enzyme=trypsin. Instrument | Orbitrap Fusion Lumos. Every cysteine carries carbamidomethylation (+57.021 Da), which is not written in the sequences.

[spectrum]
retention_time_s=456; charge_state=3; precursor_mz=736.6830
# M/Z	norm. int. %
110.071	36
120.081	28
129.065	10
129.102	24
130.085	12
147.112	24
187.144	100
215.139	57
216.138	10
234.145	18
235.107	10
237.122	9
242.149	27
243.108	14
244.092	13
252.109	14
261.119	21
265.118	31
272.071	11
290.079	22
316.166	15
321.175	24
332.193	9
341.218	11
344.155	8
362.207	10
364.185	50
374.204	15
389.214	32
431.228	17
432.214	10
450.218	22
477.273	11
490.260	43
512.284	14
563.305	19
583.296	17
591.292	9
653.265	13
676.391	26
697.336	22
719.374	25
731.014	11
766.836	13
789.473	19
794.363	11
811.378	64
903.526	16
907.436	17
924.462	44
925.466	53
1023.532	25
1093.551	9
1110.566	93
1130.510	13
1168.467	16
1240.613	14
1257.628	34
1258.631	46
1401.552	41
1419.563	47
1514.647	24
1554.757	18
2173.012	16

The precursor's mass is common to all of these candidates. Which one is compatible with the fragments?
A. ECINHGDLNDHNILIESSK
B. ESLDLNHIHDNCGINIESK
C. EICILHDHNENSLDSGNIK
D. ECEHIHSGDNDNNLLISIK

Answer: A, ECINHGDLNDHNILIESSK.

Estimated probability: 0.99
Peak identities:
110.071 H immonium
129.102 y1-18
130.085 y1-17
147.112 y1
216.138 y2-18
234.145 y2
272.071 b2-18
290.079 b2
321.175 y3
341.218 internal NIL
432.214 y4-18
450.218 y4
512.284 y9-17^2
563.305 y5
653.265 b11^2
676.391 y6
731.014 prec-17^3
766.836 b13^2
789.473 y7
903.526 y8
1023.532 y9-17
1168.467 b10
1401.552 b12-18
1419.563 b12
1514.647 b13-18
1554.757 y14